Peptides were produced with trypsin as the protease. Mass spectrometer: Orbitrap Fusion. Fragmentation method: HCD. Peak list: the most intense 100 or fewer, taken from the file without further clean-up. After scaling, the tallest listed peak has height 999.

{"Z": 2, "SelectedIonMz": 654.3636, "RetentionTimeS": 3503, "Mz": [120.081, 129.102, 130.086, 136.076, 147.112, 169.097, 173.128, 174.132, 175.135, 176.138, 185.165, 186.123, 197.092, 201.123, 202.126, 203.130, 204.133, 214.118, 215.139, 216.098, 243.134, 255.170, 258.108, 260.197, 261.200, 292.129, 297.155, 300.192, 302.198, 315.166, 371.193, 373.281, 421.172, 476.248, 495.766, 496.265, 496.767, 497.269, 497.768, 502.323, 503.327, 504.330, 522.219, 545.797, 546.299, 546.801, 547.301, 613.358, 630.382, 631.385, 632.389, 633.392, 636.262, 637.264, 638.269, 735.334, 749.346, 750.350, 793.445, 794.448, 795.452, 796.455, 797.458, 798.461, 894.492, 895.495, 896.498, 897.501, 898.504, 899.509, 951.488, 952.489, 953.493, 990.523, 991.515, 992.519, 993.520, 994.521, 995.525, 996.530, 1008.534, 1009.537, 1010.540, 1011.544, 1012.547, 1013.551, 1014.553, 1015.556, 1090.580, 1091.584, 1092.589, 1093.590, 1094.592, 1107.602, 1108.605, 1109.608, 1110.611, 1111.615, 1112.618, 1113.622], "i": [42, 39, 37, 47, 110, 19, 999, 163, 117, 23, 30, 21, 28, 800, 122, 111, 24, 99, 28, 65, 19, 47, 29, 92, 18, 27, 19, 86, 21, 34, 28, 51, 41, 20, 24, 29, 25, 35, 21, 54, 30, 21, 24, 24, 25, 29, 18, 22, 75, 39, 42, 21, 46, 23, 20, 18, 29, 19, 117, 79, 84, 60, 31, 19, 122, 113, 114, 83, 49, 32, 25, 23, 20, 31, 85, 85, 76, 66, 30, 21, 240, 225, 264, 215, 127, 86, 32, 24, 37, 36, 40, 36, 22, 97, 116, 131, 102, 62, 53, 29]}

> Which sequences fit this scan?
SLVNTYQEILK (0.99)

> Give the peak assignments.
129.102: y1-H2O
130.086: y1-NH3
136.076: immonium Y
147.112: y1
173.128: a2
174.132: a2 13C
186.123: int(VN-CO)
201.123: b2
202.126: b2 13C
214.118: int(VN)
215.139: int(EI-CO)
216.098: int(NT)
243.134: int(EI)
258.108: int(QE)
260.197: y2
261.200: y2 13C
292.129: int(YQ)
297.155: int(VNT-H2O)
300.192: b3
315.166: int(VNT)
371.193: int(QEI)
373.281: y3
421.172: int(YQE)
495.766: y8-H2O^2+
496.265: y8-H2O^2+ 13C
496.767: y8-H2O^2+ 13C2
497.269: b5-H2O
502.323: y4
503.327: y4 13C
504.330: y4 13C2
522.219: int(TYQE)
545.797: y9-NH3^2+
546.299: y9-NH3^2+ 13C
546.801: y9-NH3^2+ 13C2
547.301: y9-NH3^2+ 13C3
613.358: y5-NH3
630.382: y5
631.385: y5 13C
793.445: y6
794.448: y6 13C
894.492: y7
895.495: y7 13C
896.498: y7 13C2
897.501: y7 13C3
990.523: y8-H2O
991.515: y8-NH3
992.519: y8-NH3 13C
993.520: y8-NH3 13C2
994.521: y8-NH3 13C3
1008.534: y8
1009.537: y8 13C
1010.540: y8 13C2
1011.544: y8 13C3
1090.580: y9-NH3
1091.584: y9-NH3 13C
1092.589: y9-NH3 13C2
1093.590: y9-NH3 13C3
1107.602: y9
1108.605: y9 13C
1109.608: y9 13C2
1110.611: y9 13C3

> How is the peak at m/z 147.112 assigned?
The ion at m/z 147.112 is y1, corresponding to the last residue (K), charge 1+.

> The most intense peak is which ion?
m/z 173.128 corresponds to a2, i.e. the first 2 residues (SL), charge 1+, minus CO.

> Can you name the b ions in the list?
b2 and b3.